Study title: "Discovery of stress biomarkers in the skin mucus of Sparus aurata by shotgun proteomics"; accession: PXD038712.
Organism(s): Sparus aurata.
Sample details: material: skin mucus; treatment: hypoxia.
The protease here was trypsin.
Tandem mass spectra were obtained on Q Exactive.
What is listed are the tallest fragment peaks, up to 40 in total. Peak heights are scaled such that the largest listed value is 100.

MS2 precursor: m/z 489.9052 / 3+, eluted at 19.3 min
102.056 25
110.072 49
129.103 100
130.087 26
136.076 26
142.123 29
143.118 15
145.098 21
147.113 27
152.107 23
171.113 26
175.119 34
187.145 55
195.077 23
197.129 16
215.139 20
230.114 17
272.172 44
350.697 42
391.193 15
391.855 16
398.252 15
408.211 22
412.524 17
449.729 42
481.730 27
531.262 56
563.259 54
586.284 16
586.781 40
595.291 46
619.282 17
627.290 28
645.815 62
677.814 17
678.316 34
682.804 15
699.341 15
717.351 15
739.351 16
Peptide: LTQYM(+15.99)DSQGRPR
ID confidence: 0.99
PTMs: oxidation on M5; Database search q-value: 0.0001; Protein: calcium/calmodulin-dependent protein kinase (camk2g2, A0A671XRV2); Protein's organism: Sparus aurata; Observed mass: 1466.694 Da
Peak labels: imm. Y 136.076, y1 175.119, a2 187.145, b2-H2O 197.129, b2 215.139, y2 272.172, y6^2+ 350.697, y7^2+ 408.211, y8-CH4SO^2+ 449.729, y8^2+ 481.730, y9-CH4SO^2+ 531.262, y9^2+ 563.259, y10-CH4SO^2+ 595.291, y10^2+ 627.290, y11-CH4SO^2+ 645.815, y11^2+ 677.814